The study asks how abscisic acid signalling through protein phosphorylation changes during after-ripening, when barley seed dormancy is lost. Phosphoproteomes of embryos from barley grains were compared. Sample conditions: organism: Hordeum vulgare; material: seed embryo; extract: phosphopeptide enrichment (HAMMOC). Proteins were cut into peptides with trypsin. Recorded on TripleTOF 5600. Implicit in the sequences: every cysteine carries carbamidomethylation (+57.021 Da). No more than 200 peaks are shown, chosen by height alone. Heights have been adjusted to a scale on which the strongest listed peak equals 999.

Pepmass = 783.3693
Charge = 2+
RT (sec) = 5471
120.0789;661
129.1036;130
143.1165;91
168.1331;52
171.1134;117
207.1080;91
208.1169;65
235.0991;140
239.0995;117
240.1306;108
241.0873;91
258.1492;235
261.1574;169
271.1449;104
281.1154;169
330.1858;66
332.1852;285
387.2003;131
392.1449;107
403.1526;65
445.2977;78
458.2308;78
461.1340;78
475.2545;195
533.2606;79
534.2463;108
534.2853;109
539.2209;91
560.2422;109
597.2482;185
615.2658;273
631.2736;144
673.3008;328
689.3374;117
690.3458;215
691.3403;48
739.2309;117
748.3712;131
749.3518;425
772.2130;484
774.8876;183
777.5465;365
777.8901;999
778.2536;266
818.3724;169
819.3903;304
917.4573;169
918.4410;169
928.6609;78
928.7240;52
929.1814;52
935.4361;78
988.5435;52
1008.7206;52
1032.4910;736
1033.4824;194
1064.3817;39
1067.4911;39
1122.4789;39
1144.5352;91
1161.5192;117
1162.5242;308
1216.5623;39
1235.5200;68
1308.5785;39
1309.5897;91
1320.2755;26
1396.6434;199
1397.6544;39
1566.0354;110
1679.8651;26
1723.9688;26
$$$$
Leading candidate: GLSFEDVEEDLANK
Confidence in the match: secure, 99%
Other candidates: none in contention
Mods: none
Molecular formula: C67H104N16O27
Theoretical neutral mass: 1564.7257 Da
Intensity explained: 27%
Measured neutral mass: 1564.724 Da
Residues the ladder does not order: G1-L2, V7-E8, E9-A12, N13-K14
Fragment assignments:
ion	m/z
imm. F	120.08
y1-H2O	129.10
a2	143.12
b2	171.11
b3-H2O	240.13
b3	258.15
y2	261.16
b4-H2O	387.20
int(FED)	392.14
b5	534.25
b6-H2O	631.27
y6	689.34
y8	917.46
y9	1032.49
y10	1161.52
y11	1308.58